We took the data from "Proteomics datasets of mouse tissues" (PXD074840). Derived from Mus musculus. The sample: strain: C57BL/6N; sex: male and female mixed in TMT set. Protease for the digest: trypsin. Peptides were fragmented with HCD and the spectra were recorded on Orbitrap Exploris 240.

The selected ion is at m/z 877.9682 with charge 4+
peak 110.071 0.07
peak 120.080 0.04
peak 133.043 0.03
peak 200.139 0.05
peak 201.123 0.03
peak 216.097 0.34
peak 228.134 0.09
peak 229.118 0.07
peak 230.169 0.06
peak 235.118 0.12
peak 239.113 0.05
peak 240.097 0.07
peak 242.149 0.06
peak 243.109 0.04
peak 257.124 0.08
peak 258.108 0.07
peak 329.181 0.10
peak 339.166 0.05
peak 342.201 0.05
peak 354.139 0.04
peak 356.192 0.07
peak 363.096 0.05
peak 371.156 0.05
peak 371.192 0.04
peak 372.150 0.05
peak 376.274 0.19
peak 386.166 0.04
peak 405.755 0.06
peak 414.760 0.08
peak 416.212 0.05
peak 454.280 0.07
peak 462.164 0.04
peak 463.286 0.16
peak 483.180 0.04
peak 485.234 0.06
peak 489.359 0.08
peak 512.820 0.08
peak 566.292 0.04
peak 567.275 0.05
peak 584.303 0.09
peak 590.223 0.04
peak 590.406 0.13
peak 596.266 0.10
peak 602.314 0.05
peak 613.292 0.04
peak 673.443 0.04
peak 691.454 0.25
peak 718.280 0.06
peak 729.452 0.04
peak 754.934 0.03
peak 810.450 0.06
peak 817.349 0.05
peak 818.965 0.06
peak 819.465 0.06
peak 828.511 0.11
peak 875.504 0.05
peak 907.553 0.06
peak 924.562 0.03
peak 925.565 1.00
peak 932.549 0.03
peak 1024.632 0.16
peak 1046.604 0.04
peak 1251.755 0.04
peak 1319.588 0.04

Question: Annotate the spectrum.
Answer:
376.274  y1
489.359  y2
590.406  y3
691.454  y4
828.511  y5
414.760  y5^2+
925.565  y6
463.286  y6^2+
1024.632  y7
512.820  y7^2+
1251.755  y9
754.934  y11^2+
818.965  y12^2+
875.504  y13^2+
216.097  b2
329.181  b3
416.212  b4
602.314  b6
1319.588  b12
673.443  y4-18
405.755  y5-18^2+
907.553  y6-18
454.280  y6-18^2+
810.450  y12-17^2+
485.234  b5-18
584.303  b6-18
200.139  int NL-28
201.123  int LS
228.134  int NL
229.118  int VE
235.118  int PH
239.113  int HT
240.097  int QE-18
242.149  int LQ
243.109  int QN
257.124  int QQ
258.108  int QE
342.201  int VEL
354.139  int EQN-18
356.192  int VQQ
363.096  int SDC[+57.0215]
371.192  int LQE
372.150  int EQN
386.166  int QEQ
462.164  int VSDC[+57.0215]
110.071  Imm-H
133.043  Imm-C(cam)
230.169  intact tag
819.465  y12^2+ isotope

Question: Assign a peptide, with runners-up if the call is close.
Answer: TNLSSVSDC[+57.0215]VQQVVELLQEQNIVPHTTIK[+229.1629] (confident, 99%)

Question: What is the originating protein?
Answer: Bifunctional 3'-phosphoadenosine 5'-phosphosulfate synthase 2 (Papss2, O88428), residues 195 to 223 (shared; other genes: 1).

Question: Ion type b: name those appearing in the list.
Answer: b2, b3, b4, b6 and b12.

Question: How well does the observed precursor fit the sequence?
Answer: The m/z should be 877.9684 in theory, so the error is -0.3 ppm.

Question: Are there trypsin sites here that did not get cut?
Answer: None were missed.